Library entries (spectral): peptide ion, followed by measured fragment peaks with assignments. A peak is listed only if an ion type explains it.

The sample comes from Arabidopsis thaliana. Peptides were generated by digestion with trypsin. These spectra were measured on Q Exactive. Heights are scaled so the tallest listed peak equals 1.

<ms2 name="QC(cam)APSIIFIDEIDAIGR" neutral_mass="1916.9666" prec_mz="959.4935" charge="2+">
<MZ>271.086 272.072 289.096 342.123 343.105 360.135 416.264 773.420 888.448 950.484 950.987 1001.521 1148.599 1261.685 1558.854</MZ>
<int>0.090 0.108 0.157 0.120 0.101 0.467 0.163 0.135 0.312 0.328 0.480 0.319 0.564 0.539 1.000</int>
<ion>"b2-18" "b2-17" "b2" "b3-18" "b3-17" "b3" "y4" "y7" "y8" "p-18(2+)" "p-17(2+)" "y9" "y10" "y11" "y14"</ion>
</ms2>
Chance of being right: 0.99